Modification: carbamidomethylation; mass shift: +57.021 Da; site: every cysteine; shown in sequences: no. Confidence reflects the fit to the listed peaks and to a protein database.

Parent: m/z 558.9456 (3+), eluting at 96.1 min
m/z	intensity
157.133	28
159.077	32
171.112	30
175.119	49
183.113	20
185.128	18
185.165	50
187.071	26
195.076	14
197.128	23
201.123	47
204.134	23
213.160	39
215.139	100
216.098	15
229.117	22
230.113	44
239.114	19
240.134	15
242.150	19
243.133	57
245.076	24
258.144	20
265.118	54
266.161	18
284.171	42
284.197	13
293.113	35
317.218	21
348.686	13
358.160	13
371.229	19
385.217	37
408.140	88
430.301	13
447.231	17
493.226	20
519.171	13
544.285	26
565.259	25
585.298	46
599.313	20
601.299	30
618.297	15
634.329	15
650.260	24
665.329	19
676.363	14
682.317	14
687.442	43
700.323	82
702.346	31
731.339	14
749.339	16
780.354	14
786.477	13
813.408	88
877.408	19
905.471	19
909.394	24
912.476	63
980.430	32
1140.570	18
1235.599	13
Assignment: LEYEDIVLDAETHK
Estimated confidence: 0.99
Close rivals: -
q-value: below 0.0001
Residues whose order the peaks leave open: L1-E2, Y3-D5, A10-E11, H13-K14
Explained peaks:
m/z 284.171: y2
m/z 385.217: y3
m/z 585.298: y5
m/z 700.323: y6
m/z 813.408: y7
m/z 912.476: y8
m/z 243.133: b2
m/z 650.260: b5
m/z 266.161: y2-18
m/z 682.317: y6-18
m/z 215.139: a2
m/z 358.160: internal-EDI
m/z 408.140: internal-YED
Probably co-isolated: TQLVAALAEDMGSDKK/3 at m/z 559.62, with b2 230.113, y6 665.329, y7 780.354, y8 909.394, y9 980.430

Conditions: The study's record names Alteromonas macleodii and Ruegeria pomeroyi DSS-3. Sample conditions: strain: DSS-3; material: cells; medium: acetate. Peptides were generated by digestion with trypsin. Which instrument? Orbitrap Fusion.